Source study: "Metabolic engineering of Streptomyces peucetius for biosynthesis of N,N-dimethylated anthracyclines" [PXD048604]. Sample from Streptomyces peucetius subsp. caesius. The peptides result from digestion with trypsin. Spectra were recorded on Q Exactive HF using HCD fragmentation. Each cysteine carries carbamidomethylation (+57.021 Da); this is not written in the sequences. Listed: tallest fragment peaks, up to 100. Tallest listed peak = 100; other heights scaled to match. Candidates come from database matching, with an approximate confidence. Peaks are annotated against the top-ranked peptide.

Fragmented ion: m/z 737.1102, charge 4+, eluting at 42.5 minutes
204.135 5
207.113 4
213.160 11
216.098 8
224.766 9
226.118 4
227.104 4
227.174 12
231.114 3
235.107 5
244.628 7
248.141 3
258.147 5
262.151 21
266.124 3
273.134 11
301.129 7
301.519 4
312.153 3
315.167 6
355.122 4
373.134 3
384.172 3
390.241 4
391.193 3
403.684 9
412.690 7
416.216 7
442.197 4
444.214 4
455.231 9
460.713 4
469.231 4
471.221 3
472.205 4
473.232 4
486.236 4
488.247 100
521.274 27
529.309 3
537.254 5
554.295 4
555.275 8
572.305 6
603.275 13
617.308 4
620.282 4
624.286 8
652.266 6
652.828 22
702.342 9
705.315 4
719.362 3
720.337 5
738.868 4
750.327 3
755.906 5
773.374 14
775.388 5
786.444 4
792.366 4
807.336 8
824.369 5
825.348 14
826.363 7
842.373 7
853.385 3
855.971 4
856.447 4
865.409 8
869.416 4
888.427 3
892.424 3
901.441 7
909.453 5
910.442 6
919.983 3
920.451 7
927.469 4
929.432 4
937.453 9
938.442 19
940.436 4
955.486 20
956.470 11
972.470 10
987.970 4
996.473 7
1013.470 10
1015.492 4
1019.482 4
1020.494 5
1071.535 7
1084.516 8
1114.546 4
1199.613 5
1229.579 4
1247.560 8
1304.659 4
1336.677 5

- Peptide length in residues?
  Its length is 27 residues.

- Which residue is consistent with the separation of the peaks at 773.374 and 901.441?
  The match is glutamine (Q): gap 128.067, residue mass 128.059.

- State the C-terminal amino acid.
  R (arginine).

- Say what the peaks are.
  y(2): 262.151
y(3): 391.193
y(4): 488.247
y(4)²⁺: 244.628
y(5): 603.275
y(6): 702.342
y(7): 773.374
y(8): 901.441
y(9): 972.470
y(10): 1071.535
y(11): 1199.613
y(12): 1336.677
y(14)²⁺: 775.388
b(8): 842.373
b(23)²⁺: 1229.579
y(4)-NH3: 471.221
y(16)-NH3²⁺: 888.427
b(4)-H2O: 486.236
b(5)-NH3: 624.286
b(5)-H2O²⁺: 312.153
b(7)-H2O²⁺: 384.172
b(8)-H2O: 824.369
b(8)-NH3: 825.348
b(8)-H2O²⁺: 412.690
b(9)-H2O: 937.453
b(9)-NH3: 938.442
b(9)-H2O²⁺: 469.231
b(16)-NH3²⁺: 865.409
b(17)-NH3²⁺: 929.432
a(2): 248.141
internal PE: 227.104
internal SGL: 258.147
internal HQ: 266.124
internal GSGL: 315.167
internal PTQD: 442.197

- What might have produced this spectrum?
  QFIDHGSGLPTQDNVHQVAQAVDPESR [99%]